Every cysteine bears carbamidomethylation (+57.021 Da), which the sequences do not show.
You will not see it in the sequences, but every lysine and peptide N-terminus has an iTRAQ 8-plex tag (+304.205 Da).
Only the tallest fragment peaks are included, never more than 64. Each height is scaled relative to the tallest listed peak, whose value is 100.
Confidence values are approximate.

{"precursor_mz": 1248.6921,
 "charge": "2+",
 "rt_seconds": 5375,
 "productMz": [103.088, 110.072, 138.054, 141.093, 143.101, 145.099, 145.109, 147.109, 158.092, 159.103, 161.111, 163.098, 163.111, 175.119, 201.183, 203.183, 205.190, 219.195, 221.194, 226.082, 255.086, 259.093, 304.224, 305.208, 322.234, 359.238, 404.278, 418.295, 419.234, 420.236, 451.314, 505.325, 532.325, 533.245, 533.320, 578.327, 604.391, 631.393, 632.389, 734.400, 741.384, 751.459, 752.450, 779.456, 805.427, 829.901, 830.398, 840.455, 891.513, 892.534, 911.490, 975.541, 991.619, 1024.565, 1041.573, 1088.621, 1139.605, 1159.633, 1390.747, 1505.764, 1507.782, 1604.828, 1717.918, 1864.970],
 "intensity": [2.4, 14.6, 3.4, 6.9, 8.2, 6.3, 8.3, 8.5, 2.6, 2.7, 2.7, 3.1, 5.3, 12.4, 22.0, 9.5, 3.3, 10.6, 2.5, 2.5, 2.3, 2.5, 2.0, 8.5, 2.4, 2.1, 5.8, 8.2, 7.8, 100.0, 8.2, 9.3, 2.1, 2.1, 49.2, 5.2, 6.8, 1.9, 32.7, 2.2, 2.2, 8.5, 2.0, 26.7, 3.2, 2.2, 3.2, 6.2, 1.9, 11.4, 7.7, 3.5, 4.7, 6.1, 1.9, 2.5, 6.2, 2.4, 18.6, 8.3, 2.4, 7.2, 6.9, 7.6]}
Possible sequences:
- DIVFLVDGSSALGLANFNAIR, 0.99
Modifications: only the fixed ones
Calculated mass: 2495.3691 Da
Error: +0.2 ppm
Share of listed intensity explained: 61%
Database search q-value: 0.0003
Protein: Collagen alpha-3(VI) chain (COL6A3, P12111)
Protein positions: 445-465
Species: Homo sapiens
Measured neutral mass: 2495.370 Da
Order not shown by the fragments: G8-S10, G13-L14, N16-N18, A19-I20
Fragment assignments: 158.092: y1-NH3 | 175.119: y1 | 305.208: whole tag | 359.238: y3 | 420.236: b1 | 505.325: a2 | 533.320: b2 | 604.391: a3 | 632.389: b3 | 734.400: y6 | 751.459: a4 | 779.456: b4 | 805.427: y7 | 892.534: b5 | 975.541: y9 | 991.619: b6 | 1088.621: y10 | 1159.633: y11 | 1390.747: y14 | 1505.764: y15 | 1604.828: y16 | 1717.918: y17 | 1864.970: y18

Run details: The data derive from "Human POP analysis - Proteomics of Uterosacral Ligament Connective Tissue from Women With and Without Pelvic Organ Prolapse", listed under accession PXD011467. Sampled organism(s): Homo sapiens. Conditions of this sample: material: uterosacral ligament connective tissue. Proteins were subjected to digestion with trypsin. MS instrument: Q Exactive.